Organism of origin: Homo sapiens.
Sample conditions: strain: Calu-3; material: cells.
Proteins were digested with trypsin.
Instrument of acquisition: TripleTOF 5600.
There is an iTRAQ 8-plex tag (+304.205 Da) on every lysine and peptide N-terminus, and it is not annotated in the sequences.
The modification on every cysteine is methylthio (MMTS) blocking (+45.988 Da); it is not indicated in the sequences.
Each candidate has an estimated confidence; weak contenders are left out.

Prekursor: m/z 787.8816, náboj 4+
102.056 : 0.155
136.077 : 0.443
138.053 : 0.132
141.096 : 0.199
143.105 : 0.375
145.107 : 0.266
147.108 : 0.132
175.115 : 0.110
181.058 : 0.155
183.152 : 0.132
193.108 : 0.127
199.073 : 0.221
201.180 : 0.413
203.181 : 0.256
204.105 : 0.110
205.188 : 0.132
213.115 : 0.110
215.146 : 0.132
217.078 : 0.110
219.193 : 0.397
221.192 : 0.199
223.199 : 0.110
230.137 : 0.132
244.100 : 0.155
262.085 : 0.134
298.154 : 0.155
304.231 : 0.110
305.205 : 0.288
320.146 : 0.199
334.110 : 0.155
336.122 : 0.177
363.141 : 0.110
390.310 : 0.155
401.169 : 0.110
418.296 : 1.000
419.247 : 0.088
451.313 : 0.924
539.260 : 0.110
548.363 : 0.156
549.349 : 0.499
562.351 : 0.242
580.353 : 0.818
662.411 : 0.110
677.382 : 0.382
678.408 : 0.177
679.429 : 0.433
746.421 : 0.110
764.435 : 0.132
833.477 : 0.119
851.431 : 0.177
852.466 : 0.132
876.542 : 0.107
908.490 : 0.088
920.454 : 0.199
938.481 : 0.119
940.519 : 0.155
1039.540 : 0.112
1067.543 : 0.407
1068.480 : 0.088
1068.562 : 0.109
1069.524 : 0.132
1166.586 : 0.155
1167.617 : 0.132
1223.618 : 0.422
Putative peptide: IMQSSSEVGYDAM(ox)AGDFVNM(ox)VEK
Certainty: high
PTMs: oxidation on M13 and oxidation on M20
Formula: C120[13C]14H214N32[15N]2O46S3
Mass error: -1.6 ppm
Intensity explained: 43%
From protein: 60 kDa heat shock protein, mitochondrial (HSPD1, P10809)
Location: 494-516
Measured neutral mass: 3147.497 Da
Stretches of unproven order: M2-Q3, Y10-V18, N19-M20
Annotation:
102.056 : 0.155 = ?
136.077 : 0.443 = Y immonium
138.053 : 0.132 = ?
141.096 : 0.199 = ?
143.105 : 0.375 = ?
145.107 : 0.266 = ?
147.108 : 0.132 = ?
175.115 : 0.110 = ?
181.058 : 0.155 = ?
183.152 : 0.132 = ?
193.108 : 0.127 = ?
199.073 : 0.221 = ?
201.180 : 0.413 = ?
203.181 : 0.256 = ?
204.105 : 0.110 = ?
205.188 : 0.132 = ?
213.115 : 0.110 = ?
215.146 : 0.132 = ?
217.078 : 0.110 = ?
219.193 : 0.397 = ?
221.192 : 0.199 = ?
223.199 : 0.110 = ?
230.137 : 0.132 = ?
244.100 : 0.155 = ?
262.085 : 0.134 = int NM(ox)
298.154 : 0.155 = ?
304.231 : 0.110 = ?
305.205 : 0.288 = ?
320.146 : 0.199 = ?
334.110 : 0.155 = ?
336.122 : 0.177 = ?
363.141 : 0.110 = ?
390.310 : 0.155 = ?
401.169 : 0.110 = ?
418.296 : 1.000 = b1
419.247 : 0.088 = ?
451.313 : 0.924 = y1
539.260 : 0.110 = ?
548.363 : 0.156 = ?
549.349 : 0.499 = ?
562.351 : 0.242 = y2-H2O
580.353 : 0.818 = y2
662.411 : 0.110 = y3-NH3
677.382 : 0.382 = b3
678.408 : 0.177 = ?
679.429 : 0.433 = y3
746.421 : 0.110 = b4-H2O
764.435 : 0.132 = b4
833.477 : 0.119 = ?
851.431 : 0.177 = ?
852.466 : 0.132 = ?
876.542 : 0.107 = ?
908.490 : 0.088 = ?
920.454 : 0.199 = ?
938.481 : 0.119 = b6
940.519 : 0.155 = y5
1039.540 : 0.112 = a7
1067.543 : 0.407 = b7
1068.480 : 0.088 = ?
1068.562 : 0.109 = ?
1069.524 : 0.132 = ?
1166.586 : 0.155 = b8
1167.617 : 0.132 = ?
1223.618 : 0.422 = b9